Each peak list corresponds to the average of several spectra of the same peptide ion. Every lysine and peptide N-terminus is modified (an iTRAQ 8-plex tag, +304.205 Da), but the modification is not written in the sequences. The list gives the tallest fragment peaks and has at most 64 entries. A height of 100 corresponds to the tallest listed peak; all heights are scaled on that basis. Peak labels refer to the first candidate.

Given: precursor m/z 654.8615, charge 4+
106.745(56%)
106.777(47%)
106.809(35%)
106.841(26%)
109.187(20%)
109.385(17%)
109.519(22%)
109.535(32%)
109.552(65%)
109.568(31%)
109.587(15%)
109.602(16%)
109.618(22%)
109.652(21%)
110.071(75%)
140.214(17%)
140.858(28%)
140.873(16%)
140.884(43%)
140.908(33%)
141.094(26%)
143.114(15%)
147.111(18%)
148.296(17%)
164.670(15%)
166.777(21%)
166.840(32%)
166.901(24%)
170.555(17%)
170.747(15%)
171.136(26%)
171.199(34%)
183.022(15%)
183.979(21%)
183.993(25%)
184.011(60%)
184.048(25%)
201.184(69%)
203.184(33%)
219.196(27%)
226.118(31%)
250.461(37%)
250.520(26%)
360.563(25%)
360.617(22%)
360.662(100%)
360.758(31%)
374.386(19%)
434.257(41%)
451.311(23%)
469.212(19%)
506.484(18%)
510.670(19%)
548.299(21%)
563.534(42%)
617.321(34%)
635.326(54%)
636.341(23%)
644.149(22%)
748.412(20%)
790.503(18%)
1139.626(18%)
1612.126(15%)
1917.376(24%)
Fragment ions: 451.31 -> y_1 +K, 790.50 -> y_4 +PEL, 434.26 -> b_1 +E, 548.30 -> b_3 +GG, 635.33 -> b_4 +S, 748.41 -> b_5 +I, 617.32 -> b_4-H2O, 110.07 -> immonium H
Peptide call: EGGSIVLPQNEFNHPELK (high)
Molecular formula: C103[13C]14H186N30[15N]2O35; Monoisotopic mass: 2615.4169 Da; Share of listed intensity explained: 15%; Backbone bonds with an ion: 6 of 17; From protein: Eukaryotic translation initiation factor 3 subunit K (TIF3K1, Q9SZA3); Residues: 189-206; Protein's organism: Arabidopsis thaliana; Stretches of unproven order: V6-H14, P15-L17

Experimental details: The sample material stems from Arabidopsis thaliana. The method of fragmentation was HCD.